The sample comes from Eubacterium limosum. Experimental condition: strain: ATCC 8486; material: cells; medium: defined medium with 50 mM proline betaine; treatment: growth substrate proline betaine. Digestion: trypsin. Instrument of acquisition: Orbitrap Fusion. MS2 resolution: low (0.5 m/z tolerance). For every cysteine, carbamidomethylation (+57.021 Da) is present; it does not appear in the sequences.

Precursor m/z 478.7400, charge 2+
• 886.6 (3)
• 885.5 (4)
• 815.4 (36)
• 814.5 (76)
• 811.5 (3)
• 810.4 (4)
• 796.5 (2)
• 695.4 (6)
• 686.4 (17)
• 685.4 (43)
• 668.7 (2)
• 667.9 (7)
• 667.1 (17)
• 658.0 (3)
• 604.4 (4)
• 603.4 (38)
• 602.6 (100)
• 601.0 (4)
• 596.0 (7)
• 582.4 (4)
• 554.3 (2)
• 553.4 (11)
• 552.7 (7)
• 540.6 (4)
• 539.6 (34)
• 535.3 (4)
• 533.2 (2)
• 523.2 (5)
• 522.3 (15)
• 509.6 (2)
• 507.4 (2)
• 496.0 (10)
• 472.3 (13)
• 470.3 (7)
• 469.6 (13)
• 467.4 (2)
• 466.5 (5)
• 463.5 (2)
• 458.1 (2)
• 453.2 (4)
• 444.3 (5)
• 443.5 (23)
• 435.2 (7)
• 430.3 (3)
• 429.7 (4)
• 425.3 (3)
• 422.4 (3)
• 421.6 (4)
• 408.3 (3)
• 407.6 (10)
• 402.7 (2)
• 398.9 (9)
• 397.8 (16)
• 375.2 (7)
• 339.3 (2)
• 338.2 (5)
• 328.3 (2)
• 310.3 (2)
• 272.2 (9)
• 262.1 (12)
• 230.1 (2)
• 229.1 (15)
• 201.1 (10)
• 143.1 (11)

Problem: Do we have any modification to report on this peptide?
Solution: The answer is no.

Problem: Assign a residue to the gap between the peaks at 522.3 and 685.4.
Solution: The spacing comes out at 163.1. That corresponds to tyrosine (Y), residue mass 163.1.

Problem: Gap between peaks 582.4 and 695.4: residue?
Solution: The distance between the peaks is 113.0, which fits the residue mass of leucine or isoleucine (L/I), 113.1.

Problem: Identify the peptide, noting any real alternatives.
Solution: {"AAEYFIDK": 0.99}

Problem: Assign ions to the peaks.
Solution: 143.1 is b2, 262.1 is y2, 272.2 is b3, 375.2 is y3, 407.6 is y6 2+, 435.2 is b4, 443.5 is y7 2+, 469.6 is prec-H2O 2+, 522.3 is y4, 523.2 is y4 isotope, 582.4 is b5, 685.4 is y5, 686.4 is y5 isotope, 695.4 is b6, 796.5 is y6-H2O, 810.4 is b7, 811.5 is b7 isotope, 814.5 is y6, 815.4 is y6 isotope, 885.5 is y7